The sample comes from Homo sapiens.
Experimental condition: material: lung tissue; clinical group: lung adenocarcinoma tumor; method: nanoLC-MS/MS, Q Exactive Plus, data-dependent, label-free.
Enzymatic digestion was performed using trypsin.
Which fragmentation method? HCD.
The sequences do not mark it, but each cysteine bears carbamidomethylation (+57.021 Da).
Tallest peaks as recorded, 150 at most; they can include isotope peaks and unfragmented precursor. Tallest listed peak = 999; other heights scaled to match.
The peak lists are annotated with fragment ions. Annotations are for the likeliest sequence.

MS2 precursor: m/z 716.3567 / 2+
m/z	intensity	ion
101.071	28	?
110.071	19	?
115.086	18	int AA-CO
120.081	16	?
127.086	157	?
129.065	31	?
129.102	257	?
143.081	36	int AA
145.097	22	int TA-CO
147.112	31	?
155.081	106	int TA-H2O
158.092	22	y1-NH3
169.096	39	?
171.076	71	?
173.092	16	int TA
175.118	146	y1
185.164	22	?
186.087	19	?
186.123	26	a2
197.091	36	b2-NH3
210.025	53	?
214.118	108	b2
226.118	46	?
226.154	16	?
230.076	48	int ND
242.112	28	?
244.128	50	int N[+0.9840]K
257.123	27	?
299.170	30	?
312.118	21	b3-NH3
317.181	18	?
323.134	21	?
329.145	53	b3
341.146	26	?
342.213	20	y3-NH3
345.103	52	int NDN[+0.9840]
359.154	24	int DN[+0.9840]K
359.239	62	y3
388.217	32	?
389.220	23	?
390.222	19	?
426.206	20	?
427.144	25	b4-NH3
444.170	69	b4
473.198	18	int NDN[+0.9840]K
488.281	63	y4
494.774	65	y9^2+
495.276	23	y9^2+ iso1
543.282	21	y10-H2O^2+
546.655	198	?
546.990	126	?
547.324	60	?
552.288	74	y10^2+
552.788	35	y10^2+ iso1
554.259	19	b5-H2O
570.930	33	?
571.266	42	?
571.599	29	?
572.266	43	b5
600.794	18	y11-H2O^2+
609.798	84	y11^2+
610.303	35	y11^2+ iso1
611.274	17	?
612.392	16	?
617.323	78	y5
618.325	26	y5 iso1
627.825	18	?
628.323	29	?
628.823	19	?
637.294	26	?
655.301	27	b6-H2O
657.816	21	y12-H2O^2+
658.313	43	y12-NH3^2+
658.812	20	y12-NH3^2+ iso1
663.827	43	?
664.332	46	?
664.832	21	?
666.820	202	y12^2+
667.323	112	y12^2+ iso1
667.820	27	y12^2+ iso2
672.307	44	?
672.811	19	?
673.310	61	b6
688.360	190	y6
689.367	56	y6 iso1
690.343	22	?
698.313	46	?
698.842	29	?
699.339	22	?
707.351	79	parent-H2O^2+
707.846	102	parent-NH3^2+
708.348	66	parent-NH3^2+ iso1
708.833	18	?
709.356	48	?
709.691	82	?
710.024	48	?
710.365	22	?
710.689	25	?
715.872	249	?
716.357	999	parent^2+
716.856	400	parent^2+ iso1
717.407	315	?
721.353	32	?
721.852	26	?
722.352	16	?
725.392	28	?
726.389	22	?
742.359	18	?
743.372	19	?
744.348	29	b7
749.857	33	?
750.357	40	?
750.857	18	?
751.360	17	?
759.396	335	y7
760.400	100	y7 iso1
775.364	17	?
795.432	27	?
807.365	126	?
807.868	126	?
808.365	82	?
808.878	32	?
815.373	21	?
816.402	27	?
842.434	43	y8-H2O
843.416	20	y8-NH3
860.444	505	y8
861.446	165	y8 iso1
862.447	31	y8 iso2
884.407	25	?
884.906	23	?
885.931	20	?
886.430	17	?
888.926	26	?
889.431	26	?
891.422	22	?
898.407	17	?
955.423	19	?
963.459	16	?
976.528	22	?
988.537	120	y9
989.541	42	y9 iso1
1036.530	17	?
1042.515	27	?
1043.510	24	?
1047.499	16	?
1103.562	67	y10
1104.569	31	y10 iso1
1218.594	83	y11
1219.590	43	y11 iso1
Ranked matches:
1. VNDN[+0.9840]KTAAEEALR | 99%
Mods: deamidation on N4; Molecular formula: C58H98N18O24; Precursor mass error: -0.9 ppm; Explained intensity: 59%; Protein: Laminin subunit gamma-1 (LAMC1, P11047)